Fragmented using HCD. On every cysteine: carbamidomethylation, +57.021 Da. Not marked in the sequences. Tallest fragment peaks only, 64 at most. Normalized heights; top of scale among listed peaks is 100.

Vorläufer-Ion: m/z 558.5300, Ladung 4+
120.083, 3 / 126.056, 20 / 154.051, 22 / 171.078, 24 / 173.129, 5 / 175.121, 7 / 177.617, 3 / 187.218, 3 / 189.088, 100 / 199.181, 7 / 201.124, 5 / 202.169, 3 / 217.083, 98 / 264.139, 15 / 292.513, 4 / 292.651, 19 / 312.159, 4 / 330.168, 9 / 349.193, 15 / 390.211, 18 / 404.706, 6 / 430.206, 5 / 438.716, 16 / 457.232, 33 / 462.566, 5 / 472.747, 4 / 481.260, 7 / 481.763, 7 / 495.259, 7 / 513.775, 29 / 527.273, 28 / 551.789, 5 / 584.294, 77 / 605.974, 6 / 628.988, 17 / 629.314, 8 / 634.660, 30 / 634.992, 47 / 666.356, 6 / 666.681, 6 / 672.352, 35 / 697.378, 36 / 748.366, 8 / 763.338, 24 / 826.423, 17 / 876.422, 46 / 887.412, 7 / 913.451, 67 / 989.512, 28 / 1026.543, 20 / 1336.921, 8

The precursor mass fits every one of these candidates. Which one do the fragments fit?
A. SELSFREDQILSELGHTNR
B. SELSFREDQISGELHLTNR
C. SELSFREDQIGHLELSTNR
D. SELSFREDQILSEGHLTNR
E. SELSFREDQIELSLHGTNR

A
Per candidate, the matched b and y ions number 17 for A, 8 for B, 8 for C, 13 for D and 12 for E.

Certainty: 90%
Ion assignments:
- 189.09: a2+
- 217.08: b2+
- 584.29: y5+
- 913.45: y8+
- 634.99: y16+++ isotope
- 697.38: y6+
- 672.35: y17+++
- 457.23: y8++
- 634.66: y16+++
- 513.78: y9++
- 527.27: y4+
- 1026.54: y9+
- 292.65: y5++
- 390.21: y3+
- 826.42: y7+
- 349.19: y6++
- 264.14: y4++
- 330.17: b3+
- 175.12: y1+
- 404.71: y7-H2O++
- 173.13: int. LS-CO
- 201.12: int. LS
- 312.16: b3-H2O+
- 120.08: imm F